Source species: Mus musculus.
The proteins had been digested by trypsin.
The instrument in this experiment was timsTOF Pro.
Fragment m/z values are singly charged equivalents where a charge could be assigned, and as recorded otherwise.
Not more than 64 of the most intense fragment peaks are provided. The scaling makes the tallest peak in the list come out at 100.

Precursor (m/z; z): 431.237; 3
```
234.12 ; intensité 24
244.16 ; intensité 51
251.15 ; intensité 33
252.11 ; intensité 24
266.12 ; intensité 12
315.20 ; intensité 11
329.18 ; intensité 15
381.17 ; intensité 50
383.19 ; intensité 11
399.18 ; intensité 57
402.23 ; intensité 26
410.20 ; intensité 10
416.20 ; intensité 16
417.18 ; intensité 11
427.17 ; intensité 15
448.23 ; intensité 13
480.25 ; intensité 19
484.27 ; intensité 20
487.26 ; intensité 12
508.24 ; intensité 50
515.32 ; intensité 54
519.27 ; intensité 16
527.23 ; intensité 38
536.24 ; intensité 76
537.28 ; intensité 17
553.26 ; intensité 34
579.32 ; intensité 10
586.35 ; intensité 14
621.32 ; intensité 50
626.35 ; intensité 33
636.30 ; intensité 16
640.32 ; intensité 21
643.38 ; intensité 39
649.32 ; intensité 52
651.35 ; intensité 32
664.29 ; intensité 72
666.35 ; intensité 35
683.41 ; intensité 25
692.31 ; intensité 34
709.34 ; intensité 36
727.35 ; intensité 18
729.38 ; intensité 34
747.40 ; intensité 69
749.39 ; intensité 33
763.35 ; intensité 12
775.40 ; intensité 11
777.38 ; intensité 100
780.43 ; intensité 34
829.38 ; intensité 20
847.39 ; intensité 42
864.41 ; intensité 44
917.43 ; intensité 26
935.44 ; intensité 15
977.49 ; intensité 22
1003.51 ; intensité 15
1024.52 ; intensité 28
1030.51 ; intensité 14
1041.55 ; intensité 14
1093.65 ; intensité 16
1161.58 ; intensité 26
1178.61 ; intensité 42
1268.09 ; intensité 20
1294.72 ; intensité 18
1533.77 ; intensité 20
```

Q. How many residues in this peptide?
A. It contains 11 residues.

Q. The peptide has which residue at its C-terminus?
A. Lysine, written K.

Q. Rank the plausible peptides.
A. LHNFHQLSAPK
Chance of being right: 99%

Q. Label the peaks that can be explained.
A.
244.16  y(2)
251.15  b(2)
315.20  y(3)
329.18  QLS internal
399.18  HNF internal
402.23  y(4)
480.25  b(8)-H2O²⁺
515.32  y(5)
527.23  NFHQ internal
536.24  HNFH internal
621.32  a(5)
626.35  y(6)-NH3
643.38  y(6)
649.32  b(5)
749.39  a(6)
777.38  b(6)
780.43  y(7)
977.49  b(8)
1024.52  y(9)-NH3
1030.51  b(9)-H2O
1041.55  y(9)
1161.58  y(10)-NH3
1178.61  y(10)

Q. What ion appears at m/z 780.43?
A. It is y(7) at m/z 780.43: the last 7 residues (HQLSAPK), charge 1+.

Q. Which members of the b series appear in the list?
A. b2, b5, b6 and b8.

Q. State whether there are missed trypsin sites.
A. No, none.